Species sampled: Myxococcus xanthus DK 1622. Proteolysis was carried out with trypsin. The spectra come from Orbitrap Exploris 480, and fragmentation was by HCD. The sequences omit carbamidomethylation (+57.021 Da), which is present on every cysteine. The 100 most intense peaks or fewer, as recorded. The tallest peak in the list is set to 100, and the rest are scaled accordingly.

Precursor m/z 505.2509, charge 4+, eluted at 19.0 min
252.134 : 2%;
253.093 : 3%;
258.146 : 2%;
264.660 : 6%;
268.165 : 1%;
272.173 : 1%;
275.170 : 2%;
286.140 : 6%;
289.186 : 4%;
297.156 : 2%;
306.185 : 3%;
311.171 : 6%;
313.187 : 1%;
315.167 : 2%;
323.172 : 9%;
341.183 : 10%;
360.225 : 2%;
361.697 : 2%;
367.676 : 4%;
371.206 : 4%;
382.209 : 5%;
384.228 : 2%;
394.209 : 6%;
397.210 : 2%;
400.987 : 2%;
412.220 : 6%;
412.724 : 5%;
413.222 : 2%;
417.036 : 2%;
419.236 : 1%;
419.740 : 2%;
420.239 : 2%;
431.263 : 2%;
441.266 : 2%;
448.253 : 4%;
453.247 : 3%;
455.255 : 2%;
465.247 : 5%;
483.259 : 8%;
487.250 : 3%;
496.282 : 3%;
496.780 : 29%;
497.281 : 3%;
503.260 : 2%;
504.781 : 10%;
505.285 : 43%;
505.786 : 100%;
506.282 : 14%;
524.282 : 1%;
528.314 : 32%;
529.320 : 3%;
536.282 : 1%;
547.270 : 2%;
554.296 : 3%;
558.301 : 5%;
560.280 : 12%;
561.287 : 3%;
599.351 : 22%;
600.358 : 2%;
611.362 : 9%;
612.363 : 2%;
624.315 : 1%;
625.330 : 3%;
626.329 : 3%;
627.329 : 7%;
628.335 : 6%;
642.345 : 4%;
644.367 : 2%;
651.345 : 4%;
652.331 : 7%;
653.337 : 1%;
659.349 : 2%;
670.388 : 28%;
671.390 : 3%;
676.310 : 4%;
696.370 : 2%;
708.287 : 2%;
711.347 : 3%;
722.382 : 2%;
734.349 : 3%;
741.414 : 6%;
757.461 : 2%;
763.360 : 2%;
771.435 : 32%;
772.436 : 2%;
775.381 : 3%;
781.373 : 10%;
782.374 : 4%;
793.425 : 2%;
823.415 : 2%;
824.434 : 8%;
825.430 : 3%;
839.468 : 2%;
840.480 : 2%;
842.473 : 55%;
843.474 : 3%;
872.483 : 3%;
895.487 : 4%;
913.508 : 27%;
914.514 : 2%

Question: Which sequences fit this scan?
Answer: GFSTDEAAASAPAATAAPAAAAK 99%

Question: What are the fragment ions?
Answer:
mz,ion
289.186,y3
360.225,y4
431.263,y5
528.314,y6
264.660,y6^2
599.351,y7
670.388,y8
771.435,y9
842.473,y10
913.508,y11
708.287,b7
448.253,y11-H2O^2
496.780,y12-H2O^2
311.171,internal APAA
315.167,internal AATA
341.183,internal PAAT
382.209,internal PAAAA
412.220,internal PAATA
483.259,internal PAATAA
413.222,internal PAATA 13C
497.281,y12-H2O^2 13C
529.320,y6 13C
600.358,y7 13C
671.390,y8 13C
772.436,y9 13C
843.474,y10 13C
914.514,y11 13C

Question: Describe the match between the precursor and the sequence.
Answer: m/z calculated: 505.2511. Resulting error: -0.4 ppm.